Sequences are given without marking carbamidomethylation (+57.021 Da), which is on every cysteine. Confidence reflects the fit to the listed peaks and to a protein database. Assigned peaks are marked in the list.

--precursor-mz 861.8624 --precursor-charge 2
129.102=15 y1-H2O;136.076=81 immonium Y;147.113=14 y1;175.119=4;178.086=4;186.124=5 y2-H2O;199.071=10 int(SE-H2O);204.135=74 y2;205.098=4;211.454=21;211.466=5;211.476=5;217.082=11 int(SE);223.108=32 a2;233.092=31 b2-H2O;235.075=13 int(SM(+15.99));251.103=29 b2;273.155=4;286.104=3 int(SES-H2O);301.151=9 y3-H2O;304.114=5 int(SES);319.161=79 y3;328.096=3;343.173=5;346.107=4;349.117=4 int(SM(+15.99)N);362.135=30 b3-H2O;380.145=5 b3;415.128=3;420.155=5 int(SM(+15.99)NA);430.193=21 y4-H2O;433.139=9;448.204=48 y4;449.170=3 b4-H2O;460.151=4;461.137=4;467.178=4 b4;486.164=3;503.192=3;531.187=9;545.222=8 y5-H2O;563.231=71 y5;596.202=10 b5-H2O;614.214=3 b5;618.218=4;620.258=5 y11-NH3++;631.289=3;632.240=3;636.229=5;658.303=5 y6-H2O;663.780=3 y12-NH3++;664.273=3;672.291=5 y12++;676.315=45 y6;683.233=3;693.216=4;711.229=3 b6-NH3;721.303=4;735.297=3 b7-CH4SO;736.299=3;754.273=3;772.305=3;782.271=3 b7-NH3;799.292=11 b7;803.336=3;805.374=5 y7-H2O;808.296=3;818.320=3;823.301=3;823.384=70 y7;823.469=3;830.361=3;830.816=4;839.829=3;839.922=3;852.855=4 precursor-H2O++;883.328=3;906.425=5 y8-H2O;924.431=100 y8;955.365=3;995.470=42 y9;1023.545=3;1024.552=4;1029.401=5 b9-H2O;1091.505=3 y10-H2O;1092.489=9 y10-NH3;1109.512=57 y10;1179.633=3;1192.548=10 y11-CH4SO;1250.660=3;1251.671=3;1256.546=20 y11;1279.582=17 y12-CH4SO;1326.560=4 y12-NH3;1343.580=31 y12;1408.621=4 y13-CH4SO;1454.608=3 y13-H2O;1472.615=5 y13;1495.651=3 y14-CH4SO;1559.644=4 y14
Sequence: YSESM(+15.99)NATFLDEN(+0.98)GK (very strong)
Modified residues: oxidation on M5 and deamidation on N13
Molecular formula: C72H107N17O30S
Calculated mass: 1721.7090 Da
Error: +0.7 ppm
Explained intensity: 86%
Source protein: Proline--tRNA ligase (proS, Q0K6Q0)
Residues: 422-436
Measured neutral mass: 1721.710 Da
Order taken from the database: none

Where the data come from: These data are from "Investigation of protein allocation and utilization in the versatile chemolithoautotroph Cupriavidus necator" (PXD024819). In terms of species, the sample is from Cupriavidus necator H16. Protein cleavage by trypsin. Mass spectrometer: Q Exactive HF. Fragmentation method: HCD.